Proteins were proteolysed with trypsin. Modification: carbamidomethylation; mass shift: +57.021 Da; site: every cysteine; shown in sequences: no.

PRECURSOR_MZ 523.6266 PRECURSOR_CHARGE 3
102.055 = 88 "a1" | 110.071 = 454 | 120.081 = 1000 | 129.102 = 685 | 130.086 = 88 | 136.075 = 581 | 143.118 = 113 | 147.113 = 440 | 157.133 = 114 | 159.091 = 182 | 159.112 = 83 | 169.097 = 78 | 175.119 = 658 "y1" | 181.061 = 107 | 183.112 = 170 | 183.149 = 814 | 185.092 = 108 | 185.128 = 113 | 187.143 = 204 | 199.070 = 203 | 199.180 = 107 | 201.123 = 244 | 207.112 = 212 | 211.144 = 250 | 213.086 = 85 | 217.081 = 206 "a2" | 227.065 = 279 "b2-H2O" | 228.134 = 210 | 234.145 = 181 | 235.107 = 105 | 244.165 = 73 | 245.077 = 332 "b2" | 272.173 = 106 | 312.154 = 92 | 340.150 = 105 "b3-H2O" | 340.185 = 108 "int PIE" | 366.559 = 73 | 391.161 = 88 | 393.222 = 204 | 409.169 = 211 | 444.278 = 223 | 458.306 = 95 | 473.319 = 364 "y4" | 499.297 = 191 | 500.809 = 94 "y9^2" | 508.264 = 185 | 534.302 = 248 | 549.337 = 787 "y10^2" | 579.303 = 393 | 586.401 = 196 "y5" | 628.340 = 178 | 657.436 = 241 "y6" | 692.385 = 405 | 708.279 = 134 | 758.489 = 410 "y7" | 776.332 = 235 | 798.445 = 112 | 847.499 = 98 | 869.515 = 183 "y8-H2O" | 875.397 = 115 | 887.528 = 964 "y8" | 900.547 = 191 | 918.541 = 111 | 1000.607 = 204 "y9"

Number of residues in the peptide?
14 residues in total.

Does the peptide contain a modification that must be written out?
No modifications to list.

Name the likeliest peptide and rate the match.
EDLNPIETALGLKR (firm)

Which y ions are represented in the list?
y1, y4, y5, y6, y7, y8, y9 and y10.

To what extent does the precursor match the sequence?
The error is +0.6 ppm, given a calculated m/z of 523.6263.

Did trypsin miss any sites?
The number of missed sites is 1: after K13.

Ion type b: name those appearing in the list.
b2.